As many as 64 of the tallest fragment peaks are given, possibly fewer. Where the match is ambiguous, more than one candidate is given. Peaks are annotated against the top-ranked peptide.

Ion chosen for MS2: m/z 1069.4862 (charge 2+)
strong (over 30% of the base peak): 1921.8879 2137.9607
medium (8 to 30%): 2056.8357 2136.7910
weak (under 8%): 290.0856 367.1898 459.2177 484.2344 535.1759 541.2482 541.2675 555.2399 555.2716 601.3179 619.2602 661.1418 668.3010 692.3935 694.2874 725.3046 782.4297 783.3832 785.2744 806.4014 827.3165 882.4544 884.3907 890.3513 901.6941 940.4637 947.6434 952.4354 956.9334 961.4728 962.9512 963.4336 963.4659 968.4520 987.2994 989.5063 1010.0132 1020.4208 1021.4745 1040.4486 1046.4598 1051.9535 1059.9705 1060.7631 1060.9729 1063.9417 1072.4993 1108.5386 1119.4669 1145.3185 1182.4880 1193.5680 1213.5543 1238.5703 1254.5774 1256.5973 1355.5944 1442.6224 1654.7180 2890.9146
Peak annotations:
2137.9607	precursor
1921.8879	y18
1060.9729	precursor-NH3²⁺
555.2716	y5
484.2344	b5
884.3907	b9
1355.5944	b13
541.2675	b6
367.1898	y3
783.3832	y7
1254.5774	y11
1654.7180	y15
952.4354	y18-H2O²⁺
555.2399	int. PGLGDD
882.4544	y8
Leading candidate: TDPGLGDDIENEVDISTYGK
Chance of being right: 0.90
Modified residues: none; Calculated monoisotopic mass: 2136.9699 Da; Share of listed intensity explained: 63%; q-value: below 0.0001; Protein: Kinesin-like protein KIF20A (KIF20A, Q29RT6); Protein's organism: Bos taurus; Neutral mass: 2136.958 Da; Order not shown by the fragments: T1-D2, P3-L5, D7-I9, E10-E12, D14-I15, S16-T17, Y18-K20

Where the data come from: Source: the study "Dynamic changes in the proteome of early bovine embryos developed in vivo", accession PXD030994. Species sampled: Bos taurus. Experimental condition: strain: Holstein (donor dams); material: pooled embryos; setting: developed in vivo; time: 8-12 cell stage. Cleavage enzyme: trypsin. Instrument = timsTOF Pro.